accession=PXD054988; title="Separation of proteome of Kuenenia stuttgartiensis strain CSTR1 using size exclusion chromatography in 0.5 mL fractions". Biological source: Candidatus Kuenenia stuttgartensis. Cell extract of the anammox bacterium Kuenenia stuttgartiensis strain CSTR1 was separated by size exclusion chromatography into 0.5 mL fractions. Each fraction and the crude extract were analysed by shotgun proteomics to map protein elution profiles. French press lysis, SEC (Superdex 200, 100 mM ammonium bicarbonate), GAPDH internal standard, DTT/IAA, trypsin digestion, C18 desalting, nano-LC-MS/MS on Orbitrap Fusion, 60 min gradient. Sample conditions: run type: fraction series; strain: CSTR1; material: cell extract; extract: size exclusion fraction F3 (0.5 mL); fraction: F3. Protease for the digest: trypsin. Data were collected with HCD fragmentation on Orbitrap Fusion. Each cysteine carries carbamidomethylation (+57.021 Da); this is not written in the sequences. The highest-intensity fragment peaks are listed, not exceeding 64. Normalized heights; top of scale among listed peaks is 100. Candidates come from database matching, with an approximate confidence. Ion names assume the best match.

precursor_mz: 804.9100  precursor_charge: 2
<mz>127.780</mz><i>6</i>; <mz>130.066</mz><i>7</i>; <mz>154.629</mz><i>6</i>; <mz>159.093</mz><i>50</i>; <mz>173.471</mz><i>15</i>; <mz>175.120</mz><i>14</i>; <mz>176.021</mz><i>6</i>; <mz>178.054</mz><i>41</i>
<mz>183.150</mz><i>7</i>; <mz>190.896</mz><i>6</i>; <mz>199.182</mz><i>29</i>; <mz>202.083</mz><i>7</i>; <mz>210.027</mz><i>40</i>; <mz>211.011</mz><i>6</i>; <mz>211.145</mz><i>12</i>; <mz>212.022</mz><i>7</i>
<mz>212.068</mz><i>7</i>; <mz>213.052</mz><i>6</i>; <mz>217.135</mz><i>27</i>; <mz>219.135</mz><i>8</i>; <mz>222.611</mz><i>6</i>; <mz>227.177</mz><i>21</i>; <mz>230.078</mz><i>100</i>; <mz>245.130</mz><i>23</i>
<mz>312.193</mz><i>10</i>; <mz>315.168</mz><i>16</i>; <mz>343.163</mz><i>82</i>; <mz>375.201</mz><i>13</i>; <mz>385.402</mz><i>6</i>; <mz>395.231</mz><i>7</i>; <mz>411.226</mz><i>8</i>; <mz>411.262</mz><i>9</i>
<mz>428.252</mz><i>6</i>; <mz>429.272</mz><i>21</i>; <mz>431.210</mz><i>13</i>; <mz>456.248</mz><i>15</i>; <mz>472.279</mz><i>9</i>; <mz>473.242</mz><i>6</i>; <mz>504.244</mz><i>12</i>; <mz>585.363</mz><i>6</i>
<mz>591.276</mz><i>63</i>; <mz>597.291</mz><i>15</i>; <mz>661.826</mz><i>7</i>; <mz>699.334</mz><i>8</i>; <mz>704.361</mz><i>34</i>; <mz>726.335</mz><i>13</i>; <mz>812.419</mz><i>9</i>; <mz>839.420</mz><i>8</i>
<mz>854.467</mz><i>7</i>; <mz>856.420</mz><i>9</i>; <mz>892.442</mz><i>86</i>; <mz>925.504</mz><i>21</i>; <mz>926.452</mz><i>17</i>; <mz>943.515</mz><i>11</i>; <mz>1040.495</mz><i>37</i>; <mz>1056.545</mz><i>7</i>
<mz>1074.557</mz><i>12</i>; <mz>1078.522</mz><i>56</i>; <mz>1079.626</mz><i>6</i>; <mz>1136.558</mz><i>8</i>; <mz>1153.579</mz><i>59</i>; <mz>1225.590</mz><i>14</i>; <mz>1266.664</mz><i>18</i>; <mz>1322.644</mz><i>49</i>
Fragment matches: a2 202.083 | b2-18 212.068 | b2-17 213.052 | b2 230.078 | a3 315.168 | b3 343.163 | y3 395.231 | a4 428.252 | b4 456.248 | y5 597.291 | y6 726.335 | y7 839.420 | y8 926.452 | y9 1040.495 | y10-17 1136.558 | y10 1153.579 | y11 1266.664
Possible identities:
* DNLILNSLESDFTK (confidence 99%)
Modified residues: none
Molecular formula: C70H113N17O26
Mass error: +0.7 ppm
Intensity explained: 33%
Cleavages seen: 9 of 13
Source protein: DNA-directed RNA polymerase subunit beta (rpoB, Q1Q128)
Organism: Kuenenia stuttgartiensis
Measured neutral mass: 1607.805 Da
Peptide ends: one end was not made by the enzyme
Residues the ladder does not order: D1-N2, S10-D11, F12-K14